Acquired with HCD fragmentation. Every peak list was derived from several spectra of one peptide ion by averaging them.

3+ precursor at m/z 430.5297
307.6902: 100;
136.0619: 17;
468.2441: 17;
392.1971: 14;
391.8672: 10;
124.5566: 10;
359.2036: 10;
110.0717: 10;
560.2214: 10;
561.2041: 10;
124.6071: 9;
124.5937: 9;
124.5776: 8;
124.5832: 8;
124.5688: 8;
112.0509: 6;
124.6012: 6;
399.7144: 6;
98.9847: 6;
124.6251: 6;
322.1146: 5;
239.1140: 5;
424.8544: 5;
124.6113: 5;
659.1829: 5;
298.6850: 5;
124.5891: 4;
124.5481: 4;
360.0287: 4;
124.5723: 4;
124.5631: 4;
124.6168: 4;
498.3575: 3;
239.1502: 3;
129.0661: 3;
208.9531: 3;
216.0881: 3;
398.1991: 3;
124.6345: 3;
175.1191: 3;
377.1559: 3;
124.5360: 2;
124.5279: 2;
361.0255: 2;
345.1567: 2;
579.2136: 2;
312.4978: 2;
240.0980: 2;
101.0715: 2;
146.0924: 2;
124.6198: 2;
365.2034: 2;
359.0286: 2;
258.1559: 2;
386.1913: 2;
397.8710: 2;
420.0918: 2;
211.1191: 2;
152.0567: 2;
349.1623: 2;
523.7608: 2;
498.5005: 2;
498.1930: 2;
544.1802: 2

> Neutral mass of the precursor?
First m/z − 1.00728, then × 3: 1288.567 Da.

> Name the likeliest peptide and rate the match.
1. QQHS[Phospho]DVRPSR - very high

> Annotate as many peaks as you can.
307.6902 y5++
468.2441 y8-H3PO4++
359.2036 y3
110.0717 imm H
399.7144 y7-H3PO4++
239.1140 b2-H2O
424.8544 parent-NH3+++
659.1829 b5-NH3
298.6850 y5-H2O++
175.1191 y1
377.1559 b3-NH3
345.1567 y8+++
240.0980 b2-NH3
101.0715 a1
365.2034 y6++
258.1559 y4++
397.8710 parent-H3PO4+++
420.0918 internal-HS[Phospho]D